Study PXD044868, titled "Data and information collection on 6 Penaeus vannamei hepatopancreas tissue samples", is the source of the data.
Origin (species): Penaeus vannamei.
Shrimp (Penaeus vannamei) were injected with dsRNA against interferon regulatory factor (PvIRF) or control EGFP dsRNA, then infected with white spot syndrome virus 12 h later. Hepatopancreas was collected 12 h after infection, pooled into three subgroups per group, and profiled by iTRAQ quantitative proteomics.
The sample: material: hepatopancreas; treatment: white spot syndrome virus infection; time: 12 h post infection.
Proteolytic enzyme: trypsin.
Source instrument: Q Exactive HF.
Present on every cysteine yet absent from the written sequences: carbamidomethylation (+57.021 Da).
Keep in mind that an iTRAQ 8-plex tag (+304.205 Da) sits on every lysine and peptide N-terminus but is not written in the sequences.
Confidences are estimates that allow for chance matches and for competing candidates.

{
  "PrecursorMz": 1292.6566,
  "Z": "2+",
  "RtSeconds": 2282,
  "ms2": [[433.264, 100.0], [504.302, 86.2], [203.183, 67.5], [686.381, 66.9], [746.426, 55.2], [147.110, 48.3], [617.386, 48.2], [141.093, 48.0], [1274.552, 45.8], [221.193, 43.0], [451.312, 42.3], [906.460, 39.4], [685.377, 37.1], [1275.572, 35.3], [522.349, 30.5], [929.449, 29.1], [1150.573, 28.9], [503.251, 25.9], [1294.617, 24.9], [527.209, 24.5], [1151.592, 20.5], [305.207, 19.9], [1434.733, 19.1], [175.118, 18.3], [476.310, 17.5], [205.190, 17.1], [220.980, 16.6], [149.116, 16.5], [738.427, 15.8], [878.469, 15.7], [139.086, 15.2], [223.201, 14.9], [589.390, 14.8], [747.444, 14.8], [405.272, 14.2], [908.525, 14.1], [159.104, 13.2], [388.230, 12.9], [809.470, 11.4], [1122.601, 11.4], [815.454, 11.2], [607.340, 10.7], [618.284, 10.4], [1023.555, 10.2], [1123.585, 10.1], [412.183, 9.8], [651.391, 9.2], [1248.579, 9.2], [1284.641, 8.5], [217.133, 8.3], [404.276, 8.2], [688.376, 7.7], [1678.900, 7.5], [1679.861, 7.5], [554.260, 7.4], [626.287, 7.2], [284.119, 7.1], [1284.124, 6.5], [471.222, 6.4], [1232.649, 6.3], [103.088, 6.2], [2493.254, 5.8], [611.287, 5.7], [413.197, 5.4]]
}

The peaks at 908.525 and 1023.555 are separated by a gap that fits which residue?
Gap of 115.030 observed, consistent with residue mass 115.027 for aspartate (D).

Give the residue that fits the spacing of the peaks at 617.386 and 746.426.
Gap of 129.040 observed, consistent with residue mass 129.043 for glutamate (E).

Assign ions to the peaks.
451.312 (y1 +K), 522.349 (y2 +A), 651.391 (y3 +E), 738.427 (y4 +S), 809.470 (y5 +A), 908.525 (y6 +V), 1023.555 (y7 +D), 1151.592 (y8 +Q), 1434.733 (y11 +PEG), 433.264 (b1 +Q), 504.302 (b2 +A), 617.386 (b3 +I), 746.426 (b4 +E), 906.460 (b5 +C), 1150.573 (b7 +PF), 405.272 (a1), 476.310 (a2), 589.390 (a3), 1284.124 (parent-17^2+), 284.119 (internal-PEG), 471.222 (internal-PFPE), 305.207 (cleaved tag)

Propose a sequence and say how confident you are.
QAIECPFPEGQDVASEAK (99%)

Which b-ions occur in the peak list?
b1, b2, b3, b4, b5 and b7.

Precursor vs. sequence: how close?
Theoretical m/z 1292.6623; mass error -4.4 ppm.

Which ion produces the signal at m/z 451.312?
For m/z 451.312, the assignment is y1: the last residue (K), charge 1+.

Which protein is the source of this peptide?
Alpha glucosidase (glu, Q9NFY8), residues 27 to 44; number of other genes with the same peptide: 1.